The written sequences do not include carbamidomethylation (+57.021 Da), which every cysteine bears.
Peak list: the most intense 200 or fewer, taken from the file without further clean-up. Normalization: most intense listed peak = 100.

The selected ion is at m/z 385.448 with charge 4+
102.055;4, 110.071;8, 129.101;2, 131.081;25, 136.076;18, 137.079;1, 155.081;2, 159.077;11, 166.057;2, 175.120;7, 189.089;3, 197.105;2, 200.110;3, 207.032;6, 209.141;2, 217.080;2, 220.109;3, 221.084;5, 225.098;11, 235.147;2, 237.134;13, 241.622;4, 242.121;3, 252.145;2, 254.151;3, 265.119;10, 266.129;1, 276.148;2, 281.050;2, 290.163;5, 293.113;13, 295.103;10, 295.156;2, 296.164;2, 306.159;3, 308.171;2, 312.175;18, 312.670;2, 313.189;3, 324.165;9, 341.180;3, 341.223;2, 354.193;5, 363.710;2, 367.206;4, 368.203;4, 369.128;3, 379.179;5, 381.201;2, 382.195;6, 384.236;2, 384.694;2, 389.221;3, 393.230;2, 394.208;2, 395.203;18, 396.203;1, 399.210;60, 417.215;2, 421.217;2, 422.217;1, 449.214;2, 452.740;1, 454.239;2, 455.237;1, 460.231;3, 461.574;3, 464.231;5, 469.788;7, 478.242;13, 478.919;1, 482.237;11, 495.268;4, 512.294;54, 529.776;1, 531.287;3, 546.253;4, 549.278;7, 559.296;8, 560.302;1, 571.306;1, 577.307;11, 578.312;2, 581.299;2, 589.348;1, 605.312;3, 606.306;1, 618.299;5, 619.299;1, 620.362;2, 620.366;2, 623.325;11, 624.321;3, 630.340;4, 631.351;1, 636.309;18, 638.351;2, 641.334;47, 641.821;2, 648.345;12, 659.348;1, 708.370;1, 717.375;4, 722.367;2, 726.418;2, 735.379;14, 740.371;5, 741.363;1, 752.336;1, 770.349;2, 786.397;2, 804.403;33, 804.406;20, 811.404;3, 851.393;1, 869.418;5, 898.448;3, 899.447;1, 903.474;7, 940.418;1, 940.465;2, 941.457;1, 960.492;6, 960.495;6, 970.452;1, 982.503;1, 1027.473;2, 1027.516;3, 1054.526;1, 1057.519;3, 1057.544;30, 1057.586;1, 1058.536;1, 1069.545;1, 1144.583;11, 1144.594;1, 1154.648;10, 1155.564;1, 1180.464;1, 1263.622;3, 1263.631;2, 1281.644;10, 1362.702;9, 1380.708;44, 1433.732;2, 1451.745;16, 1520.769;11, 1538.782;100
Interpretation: SAVHSPGVYELSHR [confident, 99%]
Molecular formula: C67H103N21O21; Matched intensity: 72%; Backbone bonds with an ion: 13 of 13; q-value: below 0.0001; Observed mass: 1537.763 Da
Peak labels: immonium E at 102.055, immonium H at 110.071, a2 at 131.081, immonium Y at 136.076, immonium Y+i at 137.079, internal PG at 155.081, b2 at 159.077, y1 at 175.120, internal HS-CO at 197.105, y3^2 at 200.110, internal VH-CO at 209.141, internal HS at 225.098, internal VH at 237.134, b5^2 at 241.622, internal PGV at 254.151, internal YE-CO at 265.119, internal YE at 293.113, y2-NH3 at 295.156, internal VHS-H2O at 306.159, internal AVH at 308.171, y2 at 312.175, internal VHS at 324.165, internal SPGV at 341.180, y3-H2O at 381.201, y10^3 at 382.195, b4 at 395.203, b4+i at 396.203, y3 at 399.210, internal PGVY at 417.215, internal VHSP at 421.217, a5 at 454.239, b5-H2O at 464.231, b5 at 482.237, y4-NH3 at 495.268, y4 at 512.294, internal PGVYE at 546.253, b7-H2O at 618.299, b7-H2O+i at 619.299, y5-H2O at 623.325, b7 at 636.309, y5 at 641.334, b8-H2O at 717.375, b8 at 735.379, y6-H2O at 786.397, y6 at 804.403, b9 at 898.448, b9+i at 899.447, y7 at 903.474, y8 at 960.492, b10 at 1027.473, y9 at 1057.544, y10 at 1144.583, y11-H2O at 1263.622, y11 at 1281.644, y12-H2O at 1362.702, y12 at 1380.708, y13-H2O at 1433.732, y13 at 1451.745, parent at 1538.782

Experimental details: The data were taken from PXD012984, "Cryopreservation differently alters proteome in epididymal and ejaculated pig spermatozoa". Biological source: Sus scrofa domesticus. Proteolysis: trypsin. Recorded on TripleTOF 5600.